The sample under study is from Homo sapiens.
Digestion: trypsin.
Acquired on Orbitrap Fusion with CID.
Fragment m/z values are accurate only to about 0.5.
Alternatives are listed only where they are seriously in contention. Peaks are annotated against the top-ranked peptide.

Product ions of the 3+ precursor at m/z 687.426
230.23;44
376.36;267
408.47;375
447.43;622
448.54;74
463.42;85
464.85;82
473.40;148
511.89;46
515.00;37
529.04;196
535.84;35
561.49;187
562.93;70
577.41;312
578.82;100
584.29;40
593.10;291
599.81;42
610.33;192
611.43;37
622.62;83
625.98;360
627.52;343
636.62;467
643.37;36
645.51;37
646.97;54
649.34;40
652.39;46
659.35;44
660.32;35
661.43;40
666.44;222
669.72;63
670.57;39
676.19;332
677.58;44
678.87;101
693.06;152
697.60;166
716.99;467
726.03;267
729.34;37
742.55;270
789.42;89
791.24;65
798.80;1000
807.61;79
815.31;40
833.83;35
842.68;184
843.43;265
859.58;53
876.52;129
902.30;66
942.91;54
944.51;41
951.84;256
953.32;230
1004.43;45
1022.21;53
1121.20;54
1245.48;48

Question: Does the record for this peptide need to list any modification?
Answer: Yes, as follows: a TMT 6/10/11-plex tag on the N-terminus, a TMT 6/10/11-plex tag on K2 and a TMT 6/10/11-plex tag on K12.

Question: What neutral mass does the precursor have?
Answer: 2059.256 Da = 3 × (m/z − 1.00728).

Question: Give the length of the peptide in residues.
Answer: Length: 12 residues.

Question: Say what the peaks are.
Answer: 376.36 = y1, 408.47 = b3²⁺, 463.42 = y2, 464.85 = b4²⁺, 529.04 = b5²⁺, 577.41 = y3, 593.10 = b6²⁺, 627.52 = b7-H2O²⁺, 636.62 = b7²⁺, 659.35 = y4-NH3, 676.19 = y4, 693.06 = b8²⁺, 742.55 = b9²⁺, 789.42 = y5, 843.43 = b11²⁺, 876.52 = y6, 1004.43 = y7

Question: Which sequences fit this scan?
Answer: [TMT6plex]-LK[TMT6plex]DLQQSLVNSK[TMT6plex] 99%

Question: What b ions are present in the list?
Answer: b3, b4, b5, b6, b7, b8, b9 and b11.

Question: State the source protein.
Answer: A-kinase anchor protein 9 (AKAP9, Q99996), residues 702 to 713.

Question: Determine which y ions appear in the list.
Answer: y1, y2, y3, y4, y5, y6 and y7.

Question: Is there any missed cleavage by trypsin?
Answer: Number missed: 1, directly after K2.